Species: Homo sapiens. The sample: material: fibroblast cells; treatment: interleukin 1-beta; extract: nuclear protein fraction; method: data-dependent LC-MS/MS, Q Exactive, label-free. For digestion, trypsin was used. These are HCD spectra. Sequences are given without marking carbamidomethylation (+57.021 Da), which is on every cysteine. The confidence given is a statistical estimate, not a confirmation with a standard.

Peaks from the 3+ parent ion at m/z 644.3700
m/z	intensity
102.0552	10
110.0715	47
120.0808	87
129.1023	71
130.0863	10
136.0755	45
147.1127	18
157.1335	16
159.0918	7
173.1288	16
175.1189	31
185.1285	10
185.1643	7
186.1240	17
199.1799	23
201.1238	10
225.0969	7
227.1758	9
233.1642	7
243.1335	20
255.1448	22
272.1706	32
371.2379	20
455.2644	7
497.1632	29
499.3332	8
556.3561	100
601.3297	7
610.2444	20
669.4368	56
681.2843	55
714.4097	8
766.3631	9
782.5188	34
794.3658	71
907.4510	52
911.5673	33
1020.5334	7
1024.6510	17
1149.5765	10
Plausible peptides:
#1 DEDHIALIIELLGKVPR | 0.99
PTMs: none
Formula: C87H147N23O26
Theoretical neutral mass: 1930.0888 Da
Precursor error: -0.3 ppm
Cleavages seen: 13 of 16
Protein match: SRSF protein kinase 1 (SRPK1, Q96SB4)
Species: Homo sapiens
Annotation: y1 (175.12), y2 (272.17), y3 (371.24), y3++ (186.12), y4 (499.33), y5 (556.36), y6 (669.44), y7 (782.52), y8 (911.57), y9 (1024.65), b4 (497.16), b5 (610.24), b6 (681.28), b7 (794.37), b8 (907.45), b9 (1020.53), b10 (1149.58), y2-NH3 (255.14), int(IA-CO) (157.13), int(IA) (185.13), int(LI-CO) (199.18), int(LI) (227.18), int(IE) (243.13), E immonium (102.06), H immonium (110.07)